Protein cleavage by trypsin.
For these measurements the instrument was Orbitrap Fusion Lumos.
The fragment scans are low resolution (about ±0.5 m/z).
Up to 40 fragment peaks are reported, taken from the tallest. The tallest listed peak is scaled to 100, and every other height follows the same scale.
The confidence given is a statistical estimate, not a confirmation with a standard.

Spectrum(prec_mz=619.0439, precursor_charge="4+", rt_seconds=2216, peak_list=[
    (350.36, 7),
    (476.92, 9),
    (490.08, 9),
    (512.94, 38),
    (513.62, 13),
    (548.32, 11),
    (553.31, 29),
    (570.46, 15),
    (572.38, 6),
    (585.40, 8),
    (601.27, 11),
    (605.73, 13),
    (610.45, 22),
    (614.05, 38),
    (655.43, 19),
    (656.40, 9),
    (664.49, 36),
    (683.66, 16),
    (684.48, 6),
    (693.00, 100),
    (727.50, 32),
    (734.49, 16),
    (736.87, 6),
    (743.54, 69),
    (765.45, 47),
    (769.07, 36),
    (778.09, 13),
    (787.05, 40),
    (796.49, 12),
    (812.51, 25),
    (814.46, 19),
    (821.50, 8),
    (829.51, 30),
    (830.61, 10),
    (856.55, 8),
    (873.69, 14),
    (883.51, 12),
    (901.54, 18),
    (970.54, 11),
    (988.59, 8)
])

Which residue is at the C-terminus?
R (arginine).

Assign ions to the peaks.
mz,ion
572.38,y5+
512.94,y9++
570.46,y10++ +D
614.05,y11++ +S
664.49,y12++ +T
693.00,y13++ +G
743.54,y14++ +T
787.05,y15++ +S
585.40,b5+
727.50,b7+ +AA
814.46,b8+ +S
901.54,b9+ +S
988.59,b10+ +S
769.07,b16++
655.43,y12-H2O++
734.49,y14-H2O++
778.09,y15-H2O++
821.50,y16-H2O++
796.49,b8-H2O+
883.51,b9-H2O+
970.54,b10-H2O+

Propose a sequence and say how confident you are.
LSRLDAASSSTGTSDSYSDRPSGR
Confidence in the match: 99%